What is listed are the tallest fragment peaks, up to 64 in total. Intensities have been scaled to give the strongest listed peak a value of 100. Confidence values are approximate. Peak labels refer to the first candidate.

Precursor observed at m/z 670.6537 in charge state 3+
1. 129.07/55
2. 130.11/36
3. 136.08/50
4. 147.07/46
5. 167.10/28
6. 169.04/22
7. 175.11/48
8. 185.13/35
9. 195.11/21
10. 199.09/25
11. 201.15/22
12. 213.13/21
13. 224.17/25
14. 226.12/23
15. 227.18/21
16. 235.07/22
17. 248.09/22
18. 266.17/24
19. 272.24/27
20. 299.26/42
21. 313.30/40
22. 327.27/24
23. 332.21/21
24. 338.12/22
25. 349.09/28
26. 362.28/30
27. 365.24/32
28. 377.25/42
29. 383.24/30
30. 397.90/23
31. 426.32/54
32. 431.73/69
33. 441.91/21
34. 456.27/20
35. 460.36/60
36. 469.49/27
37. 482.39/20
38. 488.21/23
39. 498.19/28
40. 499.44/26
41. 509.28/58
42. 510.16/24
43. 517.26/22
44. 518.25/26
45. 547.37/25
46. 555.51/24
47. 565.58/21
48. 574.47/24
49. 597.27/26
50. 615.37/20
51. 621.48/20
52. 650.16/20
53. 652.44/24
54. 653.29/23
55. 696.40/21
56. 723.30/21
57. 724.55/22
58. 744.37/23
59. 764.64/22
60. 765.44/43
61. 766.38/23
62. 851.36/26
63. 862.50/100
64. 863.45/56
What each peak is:
147.07 → y_1+ +K
248.09 → y_2+ +T
498.19 → y_4+ +SY
597.27 → y_5+ +V
299.26 → y_5++
765.44 → y_7+ +PA
862.50 → y_8+ +P
431.73 → y_8++
723.30 → b_5+
362.28 → b_5++
851.36 → b_7+ +AG
426.32 → b_7++
518.25 → b_9++ +PS
377.25 → b_7-H3PO4++
509.28 → b_9-H2O++
129.07 → a_1+ or y_1-H2O+
313.30 → b_5-H3PO4++ or b_9-H3PO4+++
488.21 → b_4-H3PO4+ or y_9++
574.47 → b_11-H3PO4++ or b_10++
136.08 → immonium Y
766.38 → y_7+ 13C
863.45 → y_8+ 13C
Ranking:
* RFS(+79.97)DHAGPSIPPAVSYTK, probability 99%
Mods: phosphorylation on S3
Chemical formula: C87H133N24O29P
Calculated monoisotopic mass: 2008.9408 Da
Mass error: -0.8 ppm
From protein: Serine/threonine-protein kinase MARK1 (Mark1, Q8VHJ5)
Protein positions: 421-438
Organism: Mus musculus
Precursor neutral mass: 2008.939 Da

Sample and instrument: Material from Mus musculus was analysed. The data come from Orbitrap Fusion Lumos. Low-resolution MS/MS; allow 0.5 m/z on fragment masses.